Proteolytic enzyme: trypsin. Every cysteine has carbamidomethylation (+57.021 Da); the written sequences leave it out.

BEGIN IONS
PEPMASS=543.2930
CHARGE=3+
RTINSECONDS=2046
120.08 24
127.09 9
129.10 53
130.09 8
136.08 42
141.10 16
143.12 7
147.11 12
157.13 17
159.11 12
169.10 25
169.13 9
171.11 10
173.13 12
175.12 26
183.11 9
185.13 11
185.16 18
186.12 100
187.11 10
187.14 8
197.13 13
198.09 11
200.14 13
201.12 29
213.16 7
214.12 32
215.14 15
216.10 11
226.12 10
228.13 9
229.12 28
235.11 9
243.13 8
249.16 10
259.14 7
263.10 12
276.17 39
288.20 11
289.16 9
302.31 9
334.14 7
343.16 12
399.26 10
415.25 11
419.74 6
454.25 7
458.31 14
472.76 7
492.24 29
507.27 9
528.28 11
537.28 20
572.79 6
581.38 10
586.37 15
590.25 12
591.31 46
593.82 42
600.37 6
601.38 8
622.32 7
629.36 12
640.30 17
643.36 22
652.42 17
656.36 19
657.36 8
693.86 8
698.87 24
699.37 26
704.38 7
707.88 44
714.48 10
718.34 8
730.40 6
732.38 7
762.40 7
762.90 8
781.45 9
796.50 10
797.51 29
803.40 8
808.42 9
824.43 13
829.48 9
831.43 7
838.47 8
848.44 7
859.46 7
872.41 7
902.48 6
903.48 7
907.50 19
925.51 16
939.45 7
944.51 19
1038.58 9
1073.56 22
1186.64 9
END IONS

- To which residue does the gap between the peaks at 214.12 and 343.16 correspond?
  The step is 129.04; glutamate (E) has residue mass 129.04 and matches it.

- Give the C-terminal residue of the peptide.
  Arginine, i.e. R.

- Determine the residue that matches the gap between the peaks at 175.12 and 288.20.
  The residue matching the gap of 113.08 is leucine or isoleucine (L/I), residue mass 113.08.

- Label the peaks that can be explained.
  175.12 (y1), 288.20 (y2), 458.31 (y4), 586.37 (y5), 829.48 (y7), 415.25 (y7²⁺), 944.51 (y8), 472.76 (y8²⁺), 1073.56 (y9), 537.28 (y9²⁺), 1186.64 (y10), 593.82 (y10²⁺), 643.36 (y11²⁺), 707.88 (y12²⁺), 214.12 (b2), 343.16 (b3), 528.28 (y9-H2O²⁺), 698.87 (y12-H2O²⁺), 186.12 (a2), 699.37 (y12-H2O²⁺ 13C)

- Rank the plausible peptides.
  NVEVIEDDKQGIIR
Reliability: very strong

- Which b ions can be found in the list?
  b2 and b3.